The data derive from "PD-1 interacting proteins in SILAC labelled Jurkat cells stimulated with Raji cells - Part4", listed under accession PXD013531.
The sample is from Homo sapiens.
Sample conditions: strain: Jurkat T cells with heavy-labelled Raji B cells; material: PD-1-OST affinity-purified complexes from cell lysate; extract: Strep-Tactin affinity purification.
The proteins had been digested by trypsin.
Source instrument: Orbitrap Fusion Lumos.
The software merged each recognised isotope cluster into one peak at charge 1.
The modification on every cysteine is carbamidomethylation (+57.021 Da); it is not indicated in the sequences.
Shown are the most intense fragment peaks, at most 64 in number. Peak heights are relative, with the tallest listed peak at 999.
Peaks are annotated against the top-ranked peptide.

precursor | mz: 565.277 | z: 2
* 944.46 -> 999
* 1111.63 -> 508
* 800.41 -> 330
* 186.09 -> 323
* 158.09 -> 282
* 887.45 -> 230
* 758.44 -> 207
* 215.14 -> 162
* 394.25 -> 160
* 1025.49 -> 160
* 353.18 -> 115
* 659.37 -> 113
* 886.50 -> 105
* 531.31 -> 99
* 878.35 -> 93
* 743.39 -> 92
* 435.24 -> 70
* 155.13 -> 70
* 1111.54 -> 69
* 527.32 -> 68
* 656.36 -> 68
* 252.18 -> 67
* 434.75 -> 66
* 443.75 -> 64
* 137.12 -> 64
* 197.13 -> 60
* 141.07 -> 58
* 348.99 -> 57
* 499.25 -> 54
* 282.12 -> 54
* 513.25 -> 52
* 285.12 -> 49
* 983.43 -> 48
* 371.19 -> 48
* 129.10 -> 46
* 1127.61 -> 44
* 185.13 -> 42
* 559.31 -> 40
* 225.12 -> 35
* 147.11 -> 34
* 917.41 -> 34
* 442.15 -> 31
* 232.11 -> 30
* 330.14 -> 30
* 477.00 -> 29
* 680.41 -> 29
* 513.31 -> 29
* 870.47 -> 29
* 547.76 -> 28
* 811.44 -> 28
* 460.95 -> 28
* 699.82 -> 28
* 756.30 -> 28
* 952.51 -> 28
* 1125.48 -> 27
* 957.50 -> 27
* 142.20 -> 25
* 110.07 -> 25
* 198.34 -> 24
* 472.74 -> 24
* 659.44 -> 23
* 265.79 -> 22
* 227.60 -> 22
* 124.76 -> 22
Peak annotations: 185.13 y(1) +R(+10) | 527.32 y(4) +TQL | 656.36 y(5) +E | 743.39 y(6) +S | 800.41 y(7) +G | 887.45 y(8) +S | 944.46 y(9) +G | 472.74 y(9)(2+) | 186.09 b(2) +NA | 330.14 b(4) +GS | 499.25 y(10)-H2O(2+) | 158.09 a(2)
Top hit: NAGSGSETQLR(+10) (0.99)
Modified residues: a heavy SILAC label on R11 | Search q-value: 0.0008 | Observed mass: 1128.539 Da | Order not shown by the fragments: N1-A2, T8-L10